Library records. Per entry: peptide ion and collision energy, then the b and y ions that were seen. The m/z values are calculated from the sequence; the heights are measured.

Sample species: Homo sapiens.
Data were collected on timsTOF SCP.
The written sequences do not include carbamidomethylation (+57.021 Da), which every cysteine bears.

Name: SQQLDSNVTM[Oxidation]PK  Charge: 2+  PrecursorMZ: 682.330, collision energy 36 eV
m/z=344.156; ab=100; label=b3,
m/z=391.201; ab=50; label=y3,
m/z=457.241; ab=63; label=b4,
m/z=492.249; ab=79; label=y4,
m/z=572.267; ab=70; label=b5,
m/z=705.360; ab=58; label=y6,
m/z=792.392; ab=35; label=y7,
m/z=872.411; ab=41; label=b8,
m/z=907.419; ab=77; label=y8,
m/z=1020.503; ab=76; label=y9,
m/z=1120.494; ab=56; label=b10,
m/z=1148.562; ab=83; label=y10

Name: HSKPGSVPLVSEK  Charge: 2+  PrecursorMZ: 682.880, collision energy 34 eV
m/z=225.098; ab=37; label=b2,
m/z=276.155; ab=53; label=y2,
m/z=353.193; ab=100; label=b3,
m/z=363.187; ab=30; label=y3,
m/z=462.256; ab=81; label=y4,
m/z=594.299; ab=35; label=b6,
m/z=672.393; ab=88; label=y6,
m/z=693.368; ab=56; label=b7,
m/z=903.505; ab=49; label=b9,
m/z=1002.573; ab=44; label=b10,
m/z=1012.567; ab=50; label=y10,
m/z=1140.662; ab=36; label=y11,
m/z=1218.648; ab=39; label=b12,
m/z=1227.694; ab=32; label=y12

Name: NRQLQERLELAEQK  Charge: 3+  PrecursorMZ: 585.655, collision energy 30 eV
m/z=275.171; ab=18; label=y2,
m/z=404.214; ab=25; label=y3,
m/z=463.252; ab=38; label=b7^2,
m/z=493.785; ab=27; label=y8^2,
m/z=512.294; ab=40; label=b4,
m/z=584.315; ab=29; label=b9^2,
m/z=588.335; ab=14; label=y5,
m/z=640.353; ab=19; label=b5,
m/z=640.857; ab=85; label=b10^2,
m/z=676.376; ab=61; label=b11^2,
m/z=717.378; ab=28; label=y6,
m/z=740.897; ab=100; label=b12^2,
m/z=769.395; ab=23; label=b6,
m/z=804.926; ab=55; label=b13^2,
m/z=830.462; ab=21; label=y7

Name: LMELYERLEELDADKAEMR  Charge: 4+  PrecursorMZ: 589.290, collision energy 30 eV
m/z=306.159; ab=44; label=y2,
m/z=375.184; ab=39; label=y6^2,
m/z=435.202; ab=64; label=y3,
m/z=468.216; ab=25; label=y8^2,
m/z=506.239; ab=47; label=y4,
m/z=524.758; ab=100; label=y9^2,
m/z=589.300; ab=82; label=b9^2,
m/z=634.334; ab=53; label=y5,
m/z=749.361; ab=34; label=y6,
m/z=820.398; ab=69; label=y7,
m/z=934.446; ab=90; label=y15^2,
m/z=935.425; ab=18; label=y8

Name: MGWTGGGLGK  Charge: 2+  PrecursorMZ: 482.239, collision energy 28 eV
m/z=317.218; ab=35; label=y3,
m/z=374.240; ab=29; label=y4,
m/z=375.149; ab=27; label=b3,
m/z=431.261; ab=19; label=y5,
m/z=476.196; ab=13; label=b4,
m/z=488.283; ab=45; label=y6,
m/z=589.330; ab=100; label=y7,
m/z=775.410; ab=31; label=y8,
m/z=832.431; ab=82; label=y9